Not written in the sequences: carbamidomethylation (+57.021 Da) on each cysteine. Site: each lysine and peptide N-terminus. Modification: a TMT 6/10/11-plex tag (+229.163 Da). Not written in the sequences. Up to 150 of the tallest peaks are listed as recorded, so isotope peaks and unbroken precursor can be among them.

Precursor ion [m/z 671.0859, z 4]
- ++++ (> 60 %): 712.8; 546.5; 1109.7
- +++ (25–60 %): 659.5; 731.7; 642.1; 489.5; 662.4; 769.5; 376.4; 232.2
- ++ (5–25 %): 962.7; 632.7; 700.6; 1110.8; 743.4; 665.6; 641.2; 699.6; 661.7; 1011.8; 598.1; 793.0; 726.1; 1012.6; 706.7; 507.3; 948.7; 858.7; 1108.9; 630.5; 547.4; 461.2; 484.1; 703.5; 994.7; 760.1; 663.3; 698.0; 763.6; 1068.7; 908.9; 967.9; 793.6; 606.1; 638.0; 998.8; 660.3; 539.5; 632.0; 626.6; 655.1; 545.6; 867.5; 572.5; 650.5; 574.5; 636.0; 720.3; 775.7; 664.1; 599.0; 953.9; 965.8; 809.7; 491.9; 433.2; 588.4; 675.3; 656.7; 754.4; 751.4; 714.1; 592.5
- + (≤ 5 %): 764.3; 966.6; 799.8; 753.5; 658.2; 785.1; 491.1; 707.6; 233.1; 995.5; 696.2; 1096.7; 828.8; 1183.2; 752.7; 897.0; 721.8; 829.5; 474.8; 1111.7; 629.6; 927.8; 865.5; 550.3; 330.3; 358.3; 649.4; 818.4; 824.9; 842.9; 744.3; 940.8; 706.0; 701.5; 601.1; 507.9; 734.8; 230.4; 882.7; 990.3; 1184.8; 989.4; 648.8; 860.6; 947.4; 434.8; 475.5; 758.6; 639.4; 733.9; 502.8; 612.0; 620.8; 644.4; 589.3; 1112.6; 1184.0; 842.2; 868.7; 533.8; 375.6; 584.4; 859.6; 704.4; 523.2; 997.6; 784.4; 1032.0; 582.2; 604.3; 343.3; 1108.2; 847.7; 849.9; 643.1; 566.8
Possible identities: no peptide assigned
Neutral mass: 2680.314 Da

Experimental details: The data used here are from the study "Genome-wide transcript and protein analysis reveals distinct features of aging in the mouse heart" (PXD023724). Sampled organism(s): Mus musculus. Recorded for this sample: strain: Diversity Outbred; material: heart; mixed in run: 10 mice of ages 6, 12 and 18 months, both sexes. Digestion was done with trypsin. MS instrument: Orbitrap Fusion | fragmentation: CID. MS2 resolution: low (0.5 m/z tolerance).